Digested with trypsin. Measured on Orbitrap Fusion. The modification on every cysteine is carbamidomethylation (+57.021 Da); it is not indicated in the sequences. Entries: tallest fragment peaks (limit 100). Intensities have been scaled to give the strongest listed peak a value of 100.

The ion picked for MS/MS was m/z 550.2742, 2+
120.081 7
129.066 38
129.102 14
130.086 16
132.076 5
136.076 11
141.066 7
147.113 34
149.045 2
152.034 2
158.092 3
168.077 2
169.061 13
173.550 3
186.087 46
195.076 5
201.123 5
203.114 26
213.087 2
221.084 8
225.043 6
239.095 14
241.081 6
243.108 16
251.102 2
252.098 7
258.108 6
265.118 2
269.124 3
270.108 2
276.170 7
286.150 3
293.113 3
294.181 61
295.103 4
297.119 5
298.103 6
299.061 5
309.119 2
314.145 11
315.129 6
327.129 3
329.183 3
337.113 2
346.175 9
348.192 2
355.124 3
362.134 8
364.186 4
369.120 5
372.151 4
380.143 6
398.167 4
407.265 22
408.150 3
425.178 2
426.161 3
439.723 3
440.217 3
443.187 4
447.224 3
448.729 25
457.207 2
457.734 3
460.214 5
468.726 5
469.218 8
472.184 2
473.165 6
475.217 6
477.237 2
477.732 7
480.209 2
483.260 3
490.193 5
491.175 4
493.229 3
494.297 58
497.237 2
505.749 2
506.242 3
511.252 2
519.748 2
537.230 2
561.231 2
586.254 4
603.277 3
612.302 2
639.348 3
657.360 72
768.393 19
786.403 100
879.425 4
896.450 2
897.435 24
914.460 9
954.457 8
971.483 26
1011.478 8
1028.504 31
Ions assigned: y1 +K = 147.11; y2 +F = 294.18; y3 +L = 407.27; y4 +S = 494.30; y5 +Y = 657.36; y5^2+ = 329.18; y6 +E = 786.40; y7 +Q = 914.46; y7^2+ = 457.73; y8 +G = 971.48; y9 +G = 1028.50; b2 +AG = 129.07; b3 +G = 186.09; b4 +Q = 314.15; b5 +E = 443.19; y1-H2O = 129.10; y1-NH3 = 130.09; y2-H2O = 276.17; y5-H2O = 639.35; y6-H2O = 768.39; y7-H2O = 896.45; y7-NH3 = 897.44; y7-H2O^2+ = 448.73; y8-NH3 = 954.46; y8-H2O^2+ = 477.24; y8-NH3^2+ = 477.73; y9-NH3 = 1011.48; y9-H2O^2+ = 505.75; y9-NH3^2+ = 506.24; b3-H2O = 168.08; b4-NH3 = 297.12; b5-H2O = 425.18; b5-NH3 = 426.16; a3 = 158.09; a4 = 286.15; int(SL) = 201.12; int(GGQ) = 243.11; int(YS) = 251.10; int(QE) = 258.11; int(EY-CO) = 265.12; int(EY) = 293.11; int(GQE) = 315.13; int(YSL-H2O) = 346.18; int(SLF) = 348.19; int(EYS-H2O) = 362.13; int(YSL) = 364.19; int(GGQE) = 372.15; int(EYS) = 380.14; int(EYSL) = 493.23; int(YSLF) = 511.25; Imm-F = 120.08; Imm-Y = 136.08
Best candidate: AGGQEYSLFK
Certainty: high
Modified residues: none | Chemical formula: C50H74N12O16 | Monoisotopic mass: 1098.5346 Da | Precursor error: -0.7 ppm | Share of listed intensity explained: 78% | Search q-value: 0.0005 | Neutral mass: 1098.534 Da | Stretches of unproven order: none